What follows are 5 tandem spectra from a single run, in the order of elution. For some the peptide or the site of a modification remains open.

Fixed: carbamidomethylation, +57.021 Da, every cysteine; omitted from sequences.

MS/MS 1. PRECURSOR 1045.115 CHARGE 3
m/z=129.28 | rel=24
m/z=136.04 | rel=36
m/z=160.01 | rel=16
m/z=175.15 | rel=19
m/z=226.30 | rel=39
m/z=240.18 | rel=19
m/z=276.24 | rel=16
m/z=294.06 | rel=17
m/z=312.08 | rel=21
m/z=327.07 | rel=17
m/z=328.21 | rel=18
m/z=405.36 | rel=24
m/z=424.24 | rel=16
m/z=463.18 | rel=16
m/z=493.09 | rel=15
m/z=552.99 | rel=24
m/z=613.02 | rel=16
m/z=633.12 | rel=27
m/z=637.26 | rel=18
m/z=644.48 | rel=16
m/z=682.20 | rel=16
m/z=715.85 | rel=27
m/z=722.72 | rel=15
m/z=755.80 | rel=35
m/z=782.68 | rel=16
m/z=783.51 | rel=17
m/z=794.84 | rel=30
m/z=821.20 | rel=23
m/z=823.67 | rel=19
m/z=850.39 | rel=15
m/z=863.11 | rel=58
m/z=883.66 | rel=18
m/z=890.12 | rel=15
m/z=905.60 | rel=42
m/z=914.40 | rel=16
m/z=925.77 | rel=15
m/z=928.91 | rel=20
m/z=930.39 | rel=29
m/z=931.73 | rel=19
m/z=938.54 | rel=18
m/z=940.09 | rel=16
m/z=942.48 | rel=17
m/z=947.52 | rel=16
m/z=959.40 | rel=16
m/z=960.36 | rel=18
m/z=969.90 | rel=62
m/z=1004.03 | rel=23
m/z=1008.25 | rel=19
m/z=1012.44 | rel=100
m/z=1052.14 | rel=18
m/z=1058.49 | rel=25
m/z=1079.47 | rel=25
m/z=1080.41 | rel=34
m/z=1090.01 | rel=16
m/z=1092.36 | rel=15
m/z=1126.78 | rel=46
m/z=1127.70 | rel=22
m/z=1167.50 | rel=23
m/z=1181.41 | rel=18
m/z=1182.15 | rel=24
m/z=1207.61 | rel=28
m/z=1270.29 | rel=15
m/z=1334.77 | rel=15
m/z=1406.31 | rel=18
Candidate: KPSIGGDKS[+79.9663]EEDGEGEDDKSEETVEETR selected as M+1 - 55%; else KPS[+79.9663]IGGDKSEEDGEGEDDKSEETVEETR selected as M+1 - 45%
Species: Saccharomyces cerevisiae
Interpreted peaks, assuming the first:
m/z=129.28 | rel=24 | id=?
m/z=136.04 | rel=36 | id=?
m/z=160.01 | rel=16 | id=?
m/z=175.15 | rel=19 | id=y1
m/z=226.30 | rel=39 | id=b2
m/z=240.18 | rel=19 | id=?
m/z=276.24 | rel=16 | id=y2
m/z=294.06 | rel=17 | id=?
m/z=312.08 | rel=21 | id=?
m/z=327.07 | rel=17 | id=?
m/z=328.21 | rel=18 | id=b7^2+
m/z=405.36 | rel=24 | id=y3
m/z=424.24 | rel=16 | id=?
m/z=463.18 | rel=16 | id=?
m/z=493.09 | rel=15 | id=?
m/z=552.99 | rel=24 | id=?
m/z=613.02 | rel=16 | id=?
m/z=633.12 | rel=27 | id=y5
m/z=637.26 | rel=18 | id=?
m/z=644.48 | rel=16 | id=?
m/z=682.20 | rel=16 | id=?
m/z=715.85 | rel=27 | id=?
m/z=722.72 | rel=15 | id=?
m/z=755.80 | rel=35 | id=b14^2+
m/z=782.68 | rel=16 | id=?
m/z=783.51 | rel=17 | id=b8
m/z=794.84 | rel=30 | id=?
m/z=821.20 | rel=23 | id=?
m/z=823.67 | rel=19 | id=?
m/z=850.39 | rel=15 | id=?
m/z=863.11 | rel=58 | id=y7
m/z=883.66 | rel=18 | id=?
m/z=890.12 | rel=15 | id=?
m/z=905.60 | rel=42 | id=y16^2+
m/z=914.40 | rel=16 | id=b18-98^2+
m/z=925.77 | rel=15 | id=?
m/z=928.91 | rel=20 | id=?
m/z=930.39 | rel=29 | id=?
m/z=931.73 | rel=19 | id=?
m/z=938.54 | rel=18 | id=?
m/z=940.09 | rel=16 | id=?
m/z=942.48 | rel=17 | id=?
m/z=947.52 | rel=16 | id=?
m/z=959.40 | rel=16 | id=?
m/z=960.36 | rel=18 | id=?
m/z=969.90 | rel=62 | id=y26^3+
m/z=1004.03 | rel=23 | id=?
m/z=1008.25 | rel=19 | id=?
m/z=1012.44 | rel=100 | id=prec-98^3+
m/z=1052.14 | rel=18 | id=?
m/z=1058.49 | rel=25 | id=?
m/z=1079.47 | rel=25 | id=y9 or b10
m/z=1080.41 | rel=34 | id=?
m/z=1090.01 | rel=16 | id=?
m/z=1092.36 | rel=15 | id=y19^2+
m/z=1126.78 | rel=46 | id=y20-98^2+ or b21-18^2+
m/z=1127.70 | rel=22 | id=?
m/z=1167.50 | rel=23 | id=?
m/z=1181.41 | rel=18 | id=?
m/z=1182.15 | rel=24 | id=?
m/z=1207.61 | rel=28 | id=y10
m/z=1270.29 | rel=15 | id=?
m/z=1334.77 | rel=15 | id=?
m/z=1406.31 | rel=18 | id=?

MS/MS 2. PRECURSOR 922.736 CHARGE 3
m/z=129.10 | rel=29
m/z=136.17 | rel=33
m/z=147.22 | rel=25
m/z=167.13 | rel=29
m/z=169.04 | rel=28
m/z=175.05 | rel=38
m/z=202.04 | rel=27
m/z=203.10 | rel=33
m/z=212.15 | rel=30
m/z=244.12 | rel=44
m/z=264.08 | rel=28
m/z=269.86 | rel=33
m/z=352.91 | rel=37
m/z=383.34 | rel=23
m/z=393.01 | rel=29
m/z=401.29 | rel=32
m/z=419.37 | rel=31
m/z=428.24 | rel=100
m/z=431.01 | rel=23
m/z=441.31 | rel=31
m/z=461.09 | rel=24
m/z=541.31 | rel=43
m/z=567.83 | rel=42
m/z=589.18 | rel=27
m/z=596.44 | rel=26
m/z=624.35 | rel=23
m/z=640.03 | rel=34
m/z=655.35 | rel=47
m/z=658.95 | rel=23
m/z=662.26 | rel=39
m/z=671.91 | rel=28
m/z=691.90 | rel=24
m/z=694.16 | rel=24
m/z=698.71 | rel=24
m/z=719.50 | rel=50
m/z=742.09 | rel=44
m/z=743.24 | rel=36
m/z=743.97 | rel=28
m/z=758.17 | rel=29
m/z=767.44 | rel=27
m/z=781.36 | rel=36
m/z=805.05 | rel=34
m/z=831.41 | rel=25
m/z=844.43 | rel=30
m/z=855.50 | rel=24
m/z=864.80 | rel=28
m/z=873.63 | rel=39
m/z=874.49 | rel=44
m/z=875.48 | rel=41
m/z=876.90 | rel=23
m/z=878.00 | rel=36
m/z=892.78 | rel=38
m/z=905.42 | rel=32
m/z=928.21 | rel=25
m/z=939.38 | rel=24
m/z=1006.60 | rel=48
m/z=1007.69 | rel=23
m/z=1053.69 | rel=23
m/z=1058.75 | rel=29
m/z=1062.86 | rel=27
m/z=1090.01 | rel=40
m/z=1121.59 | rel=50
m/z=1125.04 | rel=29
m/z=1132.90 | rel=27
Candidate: SDSNS[+79.9663]ASSNREQDSVDTYSNIPVGR selected as M+1 - 35%; else SDS[+79.9663]NSASSNREQDSVDTYSNIPVGR selected as M+1 - 20%; else SDSNSAS[+79.9663]SNREQDSVDTYSNIPVGR selected as M+1 - 15%; else SDSNSASS[+79.9663]NREQDSVDTYSNIPVGR selected as M+1 - 15%; else another sequence or form - 15%
Species: Saccharomyces cerevisiae
Interpreted peaks, assuming the first:
m/z=129.10 | rel=29 | id=?
m/z=136.17 | rel=33 | id=imm Y
m/z=147.22 | rel=25 | id=?
m/z=167.13 | rel=29 | id=?
m/z=169.04 | rel=28 | id=?
m/z=175.05 | rel=38 | id=y1
m/z=202.04 | rel=27 | id=?
m/z=203.10 | rel=33 | id=b2
m/z=212.15 | rel=30 | id=?
m/z=244.12 | rel=44 | id=?
m/z=264.08 | rel=28 | id=?
m/z=269.86 | rel=33 | id=?
m/z=352.91 | rel=37 | id=?
m/z=383.34 | rel=23 | id=?
m/z=393.01 | rel=29 | id=?
m/z=401.29 | rel=32 | id=?
m/z=419.37 | rel=31 | id=?
m/z=428.24 | rel=100 | id=y4
m/z=431.01 | rel=23 | id=?
m/z=441.31 | rel=31 | id=?
m/z=461.09 | rel=24 | id=?
m/z=541.31 | rel=43 | id=y5
m/z=567.83 | rel=42 | id=?
m/z=589.18 | rel=27 | id=?
m/z=596.44 | rel=26 | id=?
m/z=624.35 | rel=23 | id=?
m/z=640.03 | rel=34 | id=?
m/z=655.35 | rel=47 | id=y6
m/z=658.95 | rel=23 | id=?
m/z=662.26 | rel=39 | id=?
m/z=671.91 | rel=28 | id=?
m/z=691.90 | rel=24 | id=?
m/z=694.16 | rel=24 | id=?
m/z=698.71 | rel=24 | id=?
m/z=719.50 | rel=50 | id=?
m/z=742.09 | rel=44 | id=?
m/z=743.24 | rel=36 | id=?
m/z=743.97 | rel=28 | id=?
m/z=758.17 | rel=29 | id=?
m/z=767.44 | rel=27 | id=?
m/z=781.36 | rel=36 | id=?
m/z=805.05 | rel=34 | id=?
m/z=831.41 | rel=25 | id=b16-98^2+ or y15-18^2+
m/z=844.43 | rel=30 | id=?
m/z=855.50 | rel=24 | id=?
m/z=864.80 | rel=28 | id=?
m/z=873.63 | rel=39 | id=?
m/z=874.49 | rel=44 | id=?
m/z=875.48 | rel=41 | id=?
m/z=876.90 | rel=23 | id=?
m/z=878.00 | rel=36 | id=?
m/z=892.78 | rel=38 | id=?
m/z=905.42 | rel=32 | id=y8
m/z=928.21 | rel=25 | id=?
m/z=939.38 | rel=24 | id=?
m/z=1006.60 | rel=48 | id=y9
m/z=1007.69 | rel=23 | id=y9 isotope
m/z=1053.69 | rel=23 | id=y19-18^2+
m/z=1058.75 | rel=29 | id=?
m/z=1062.86 | rel=27 | id=y19^2+
m/z=1090.01 | rel=40 | id=?
m/z=1121.59 | rel=50 | id=y10
m/z=1125.04 | rel=29 | id=?
m/z=1132.90 | rel=27 | id=?

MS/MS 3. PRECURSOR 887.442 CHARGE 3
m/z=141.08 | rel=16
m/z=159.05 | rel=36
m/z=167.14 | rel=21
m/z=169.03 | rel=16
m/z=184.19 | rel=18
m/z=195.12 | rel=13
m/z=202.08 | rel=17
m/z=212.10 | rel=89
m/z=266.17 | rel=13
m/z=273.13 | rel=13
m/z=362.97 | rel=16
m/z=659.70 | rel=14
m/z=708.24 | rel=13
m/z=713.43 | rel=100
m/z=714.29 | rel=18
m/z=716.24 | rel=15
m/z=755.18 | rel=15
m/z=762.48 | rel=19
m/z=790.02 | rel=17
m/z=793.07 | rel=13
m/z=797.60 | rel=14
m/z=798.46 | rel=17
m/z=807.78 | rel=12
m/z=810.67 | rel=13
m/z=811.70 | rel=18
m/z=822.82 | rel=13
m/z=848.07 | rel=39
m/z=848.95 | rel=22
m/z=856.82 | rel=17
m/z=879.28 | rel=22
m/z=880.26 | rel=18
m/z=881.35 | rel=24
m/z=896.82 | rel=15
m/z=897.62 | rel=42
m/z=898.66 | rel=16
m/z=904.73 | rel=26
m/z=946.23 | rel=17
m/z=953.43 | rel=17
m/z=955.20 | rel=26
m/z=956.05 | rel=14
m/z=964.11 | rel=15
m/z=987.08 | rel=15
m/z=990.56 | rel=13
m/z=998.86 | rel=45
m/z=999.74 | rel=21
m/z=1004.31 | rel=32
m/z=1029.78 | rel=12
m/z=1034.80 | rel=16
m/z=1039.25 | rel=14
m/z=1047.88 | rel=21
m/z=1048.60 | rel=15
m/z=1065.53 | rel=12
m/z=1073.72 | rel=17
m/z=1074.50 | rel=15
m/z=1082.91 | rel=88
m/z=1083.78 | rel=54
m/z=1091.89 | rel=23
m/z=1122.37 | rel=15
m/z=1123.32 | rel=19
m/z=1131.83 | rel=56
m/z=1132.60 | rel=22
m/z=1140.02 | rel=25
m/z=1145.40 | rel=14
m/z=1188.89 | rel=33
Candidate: SVPNPASTLTASQSNARPS[+79.9663]PPTAATR selected as M+1 - 55%; else SVPNPASTLTASQS[+79.9663]NARPSPPTAATR selected as M+1 - 20%; else SVPNPASTLTAS[+79.9663]QSNARPSPPTAATR selected as M+1 - 15%
Species: Saccharomyces cerevisiae
Interpreted peaks, assuming the first:
m/z=141.08 | rel=16 | id=?
m/z=159.05 | rel=36 | id=a2
m/z=167.14 | rel=21 | id=?
m/z=169.03 | rel=16 | id=b2-18
m/z=184.19 | rel=18 | id=?
m/z=195.12 | rel=13 | id=?
m/z=202.08 | rel=17 | id=?
m/z=212.10 | rel=89 | id=?
m/z=266.17 | rel=13 | id=b3-18
m/z=273.13 | rel=13 | id=?
m/z=362.97 | rel=16 | id=?
m/z=659.70 | rel=14 | id=?
m/z=708.24 | rel=13 | id=?
m/z=713.43 | rel=100 | id=y7
m/z=714.29 | rel=18 | id=y7 isotope
m/z=716.24 | rel=15 | id=?
m/z=755.18 | rel=15 | id=?
m/z=762.48 | rel=19 | id=?
m/z=790.02 | rel=17 | id=?
m/z=793.07 | rel=13 | id=?
m/z=797.60 | rel=14 | id=y16-98^2+
m/z=798.46 | rel=17 | id=?
m/z=807.78 | rel=12 | id=?
m/z=810.67 | rel=13 | id=?
m/z=811.70 | rel=18 | id=?
m/z=822.82 | rel=13 | id=?
m/z=848.07 | rel=39 | id=y17-98^2+
m/z=848.95 | rel=22 | id=?
m/z=856.82 | rel=17 | id=?
m/z=879.28 | rel=22 | id=?
m/z=880.26 | rel=18 | id=?
m/z=881.35 | rel=24 | id=?
m/z=896.82 | rel=15 | id=y17^2+
m/z=897.62 | rel=42 | id=?
m/z=898.66 | rel=16 | id=?
m/z=904.73 | rel=26 | id=y18-98^2+
m/z=946.23 | rel=17 | id=?
m/z=953.43 | rel=17 | id=y18^2+
m/z=955.20 | rel=26 | id=y19-98^2+
m/z=956.05 | rel=14 | id=?
m/z=964.11 | rel=15 | id=?
m/z=987.08 | rel=15 | id=?
m/z=990.56 | rel=13 | id=?
m/z=998.86 | rel=45 | id=y20-98^2+
m/z=999.74 | rel=21 | id=?
m/z=1004.31 | rel=32 | id=y19^2+
m/z=1029.78 | rel=12 | id=?
m/z=1034.80 | rel=16 | id=?
m/z=1039.25 | rel=14 | id=?
m/z=1047.88 | rel=21 | id=y20^2+
m/z=1048.60 | rel=15 | id=?
m/z=1065.53 | rel=12 | id=?
m/z=1073.72 | rel=17 | id=?
m/z=1074.50 | rel=15 | id=?
m/z=1082.91 | rel=88 | id=y21^2+
m/z=1083.78 | rel=54 | id=?
m/z=1091.89 | rel=23 | id=?
m/z=1122.37 | rel=15 | id=?
m/z=1123.32 | rel=19 | id=?
m/z=1131.83 | rel=56 | id=y22^2+
m/z=1132.60 | rel=22 | id=?
m/z=1140.02 | rel=25 | id=?
m/z=1145.40 | rel=14 | id=?
m/z=1188.89 | rel=33 | id=y23^2+

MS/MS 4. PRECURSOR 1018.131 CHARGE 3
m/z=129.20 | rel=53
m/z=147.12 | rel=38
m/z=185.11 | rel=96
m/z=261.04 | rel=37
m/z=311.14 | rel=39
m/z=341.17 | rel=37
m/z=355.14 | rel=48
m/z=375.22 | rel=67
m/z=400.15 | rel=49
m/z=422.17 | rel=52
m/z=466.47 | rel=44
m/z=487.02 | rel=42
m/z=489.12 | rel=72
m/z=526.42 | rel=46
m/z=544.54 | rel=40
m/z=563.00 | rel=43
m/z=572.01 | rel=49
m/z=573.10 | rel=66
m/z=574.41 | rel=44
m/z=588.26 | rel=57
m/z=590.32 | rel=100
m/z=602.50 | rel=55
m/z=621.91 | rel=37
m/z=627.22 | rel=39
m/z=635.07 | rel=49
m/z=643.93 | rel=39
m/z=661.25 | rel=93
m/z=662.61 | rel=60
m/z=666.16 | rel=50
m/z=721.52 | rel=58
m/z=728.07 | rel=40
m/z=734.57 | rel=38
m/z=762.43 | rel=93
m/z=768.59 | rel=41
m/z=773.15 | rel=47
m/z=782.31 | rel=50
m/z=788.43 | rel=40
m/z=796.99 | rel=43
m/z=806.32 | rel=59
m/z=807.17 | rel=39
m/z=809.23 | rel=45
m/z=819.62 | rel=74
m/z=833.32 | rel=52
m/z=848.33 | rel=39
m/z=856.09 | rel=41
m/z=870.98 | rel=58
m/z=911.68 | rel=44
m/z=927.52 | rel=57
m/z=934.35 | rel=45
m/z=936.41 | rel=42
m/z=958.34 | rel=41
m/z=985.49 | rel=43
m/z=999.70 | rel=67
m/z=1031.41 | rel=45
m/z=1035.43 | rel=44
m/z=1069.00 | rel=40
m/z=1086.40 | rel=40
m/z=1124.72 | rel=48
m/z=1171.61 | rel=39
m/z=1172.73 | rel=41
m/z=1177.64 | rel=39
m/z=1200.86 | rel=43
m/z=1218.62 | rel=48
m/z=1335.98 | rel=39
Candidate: GSPS[+79.9663]PSSNRDTLFSLSSDTTTATATNNNK selected as M+1 - 25%; else GSPSPSSNRDTLFS[+79.9663]LSSDTTTATATNNNK selected as M+1 - 20%; else GS[+79.9663]PSPSSNRDTLFSLSSDTTTATATNNNK selected as M+1 - 15%; else GSPSPSSNRDTLFSLSS[+79.9663]DTTTATATNNNK selected as M+1 - 10%; else another sequence or form - 30%
Interpreted peaks, assuming the first:
m/z=129.20 | rel=53 | id=?
m/z=147.12 | rel=38 | id=y1
m/z=185.11 | rel=96 | id=?
m/z=261.04 | rel=37 | id=y2
m/z=311.14 | rel=39 | id=b4-98
m/z=341.17 | rel=37 | id=?
m/z=355.14 | rel=48 | id=?
m/z=375.22 | rel=67 | id=y3
m/z=400.15 | rel=49 | id=?
m/z=422.17 | rel=52 | id=?
m/z=466.47 | rel=44 | id=?
m/z=487.02 | rel=42 | id=?
m/z=489.12 | rel=72 | id=y4
m/z=526.42 | rel=46 | id=?
m/z=544.54 | rel=40 | id=?
m/z=563.00 | rel=43 | id=?
m/z=572.01 | rel=49 | id=?
m/z=573.10 | rel=66 | id=?
m/z=574.41 | rel=44 | id=?
m/z=588.26 | rel=57 | id=?
m/z=590.32 | rel=100 | id=y5
m/z=602.50 | rel=55 | id=?
m/z=621.91 | rel=37 | id=?
m/z=627.22 | rel=39 | id=?
m/z=635.07 | rel=49 | id=?
m/z=643.93 | rel=39 | id=?
m/z=661.25 | rel=93 | id=y6
m/z=662.61 | rel=60 | id=?
m/z=666.16 | rel=50 | id=?
m/z=721.52 | rel=58 | id=?
m/z=728.07 | rel=40 | id=?
m/z=734.57 | rel=38 | id=?
m/z=762.43 | rel=93 | id=y7
m/z=768.59 | rel=41 | id=?
m/z=773.15 | rel=47 | id=?
m/z=782.31 | rel=50 | id=?
m/z=788.43 | rel=40 | id=?
m/z=796.99 | rel=43 | id=?
m/z=806.32 | rel=59 | id=?
m/z=807.17 | rel=39 | id=?
m/z=809.23 | rel=45 | id=?
m/z=819.62 | rel=74 | id=?
m/z=833.32 | rel=52 | id=y8
m/z=848.33 | rel=39 | id=?
m/z=856.09 | rel=41 | id=?
m/z=870.98 | rel=58 | id=?
m/z=911.68 | rel=44 | id=?
m/z=927.52 | rel=57 | id=?
m/z=934.35 | rel=45 | id=y9
m/z=936.41 | rel=42 | id=?
m/z=958.34 | rel=41 | id=b18^2+
m/z=985.49 | rel=43 | id=prec-98^3+
m/z=999.70 | rel=67 | id=?
m/z=1031.41 | rel=45 | id=?
m/z=1035.43 | rel=44 | id=y10
m/z=1069.00 | rel=40 | id=?
m/z=1086.40 | rel=40 | id=?
m/z=1124.72 | rel=48 | id=?
m/z=1171.61 | rel=39 | id=?
m/z=1172.73 | rel=41 | id=?
m/z=1177.64 | rel=39 | id=?
m/z=1200.86 | rel=43 | id=?
m/z=1218.62 | rel=48 | id=?
m/z=1335.98 | rel=39 | id=?

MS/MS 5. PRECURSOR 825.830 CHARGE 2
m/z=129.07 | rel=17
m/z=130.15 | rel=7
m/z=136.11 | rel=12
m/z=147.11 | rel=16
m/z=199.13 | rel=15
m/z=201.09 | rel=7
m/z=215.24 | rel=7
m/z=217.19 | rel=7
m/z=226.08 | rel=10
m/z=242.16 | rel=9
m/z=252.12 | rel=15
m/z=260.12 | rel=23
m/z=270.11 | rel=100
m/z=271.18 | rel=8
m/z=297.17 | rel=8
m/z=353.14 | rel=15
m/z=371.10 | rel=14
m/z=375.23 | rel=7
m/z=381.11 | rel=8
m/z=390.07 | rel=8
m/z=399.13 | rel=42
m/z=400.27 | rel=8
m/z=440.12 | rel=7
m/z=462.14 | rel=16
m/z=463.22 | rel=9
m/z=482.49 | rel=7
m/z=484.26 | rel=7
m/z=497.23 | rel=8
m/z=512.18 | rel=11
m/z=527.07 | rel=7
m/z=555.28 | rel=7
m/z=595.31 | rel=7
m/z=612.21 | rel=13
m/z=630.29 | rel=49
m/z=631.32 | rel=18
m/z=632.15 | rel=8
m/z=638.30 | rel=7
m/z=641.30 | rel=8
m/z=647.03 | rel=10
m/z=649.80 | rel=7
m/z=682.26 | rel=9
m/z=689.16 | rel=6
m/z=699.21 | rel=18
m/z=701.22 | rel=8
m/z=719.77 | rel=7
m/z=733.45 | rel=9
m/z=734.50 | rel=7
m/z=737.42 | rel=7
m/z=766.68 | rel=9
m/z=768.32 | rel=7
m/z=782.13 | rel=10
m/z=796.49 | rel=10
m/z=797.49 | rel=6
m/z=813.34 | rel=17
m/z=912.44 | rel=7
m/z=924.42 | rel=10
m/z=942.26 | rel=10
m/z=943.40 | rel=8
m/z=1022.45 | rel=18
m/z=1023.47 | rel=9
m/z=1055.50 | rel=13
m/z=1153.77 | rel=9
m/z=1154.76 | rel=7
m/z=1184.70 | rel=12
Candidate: T[+79.9663]DAEIENS[+79.9663]PASDLK selected as M+1 - 99%
Formula: C61H102N16O33P2
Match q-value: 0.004
Species: Saccharomyces cerevisiae
Order not fixed by the main ion series: T1-D2, A3-E4, I5-S8, P9-A10
Interpreted peaks:
m/z=129.07 | rel=17 | id=y1-18
m/z=130.15 | rel=7 | id=?
m/z=136.11 | rel=12 | id=?
m/z=147.11 | rel=16 | id=y1
m/z=199.13 | rel=15 | id=b2-98
m/z=201.09 | rel=7 | id=?
m/z=215.24 | rel=7 | id=?
m/z=217.19 | rel=7 | id=?
m/z=226.08 | rel=10 | id=?
m/z=242.16 | rel=9 | id=y2-18
m/z=252.12 | rel=15 | id=?
m/z=260.12 | rel=23 | id=y2
m/z=270.11 | rel=100 | id=b3-98
m/z=271.18 | rel=8 | id=?
m/z=297.17 | rel=8 | id=b2
m/z=353.14 | rel=15 | id=?
m/z=371.10 | rel=14 | id=?
m/z=375.23 | rel=7 | id=y3
m/z=381.11 | rel=8 | id=?
m/z=390.07 | rel=8 | id=?
m/z=399.13 | rel=42 | id=b4-98 or y7^2+
m/z=400.27 | rel=8 | id=?
m/z=440.12 | rel=7 | id=?
m/z=462.14 | rel=16 | id=y4
m/z=463.22 | rel=9 | id=?
m/z=482.49 | rel=7 | id=?
m/z=484.26 | rel=7 | id=?
m/z=497.23 | rel=8 | id=b4
m/z=512.18 | rel=11 | id=b5-98
m/z=527.07 | rel=7 | id=?
m/z=555.28 | rel=7 | id=?
m/z=595.31 | rel=7 | id=?
m/z=612.21 | rel=13 | id=y6-18
m/z=630.29 | rel=49 | id=y6
m/z=631.32 | rel=18 | id=y6 isotope
m/z=632.15 | rel=8 | id=?
m/z=638.30 | rel=7 | id=?
m/z=641.30 | rel=8 | id=b6-98
m/z=647.03 | rel=10 | id=?
m/z=649.80 | rel=7 | id=?
m/z=682.26 | rel=9 | id=?
m/z=689.16 | rel=6 | id=?
m/z=699.21 | rel=18 | id=y7-98
m/z=701.22 | rel=8 | id=?
m/z=719.77 | rel=7 | id=?
m/z=733.45 | rel=9 | id=?
m/z=734.50 | rel=7 | id=?
m/z=737.42 | rel=7 | id=?
m/z=766.68 | rel=9 | id=?
m/z=768.32 | rel=7 | id=?
m/z=782.13 | rel=10 | id=?
m/z=796.49 | rel=10 | id=?
m/z=797.49 | rel=6 | id=?
m/z=813.34 | rel=17 | id=y8-98
m/z=912.44 | rel=7 | id=?
m/z=924.42 | rel=10 | id=?
m/z=942.26 | rel=10 | id=y9-98
m/z=943.40 | rel=8 | id=?
m/z=1022.45 | rel=18 | id=y9-18
m/z=1023.47 | rel=9 | id=y9-18 isotope
m/z=1055.50 | rel=13 | id=y10-98
m/z=1153.77 | rel=9 | id=?
m/z=1154.76 | rel=7 | id=?
m/z=1184.70 | rel=12 | id=y11-98

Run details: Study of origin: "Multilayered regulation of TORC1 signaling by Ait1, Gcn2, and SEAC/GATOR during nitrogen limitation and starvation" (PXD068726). organism=Saccharomyces cerevisiae. The study examines how the TORC1 regulators Ait1, Gcn2 and SEAC/GATOR tune TORC1 signalling in budding yeast as cells shift from glutamine to proline medium and then to complete nitrogen starvation. Phosphoproteomics, with total protein measured from the enrichment flow-through, is compared across mutant strains and nitrogen conditions. Enzyme: trypsin. Instrument: Orbitrap Fusion Lumos. Fragment m/z values are accurate only to about 0.5.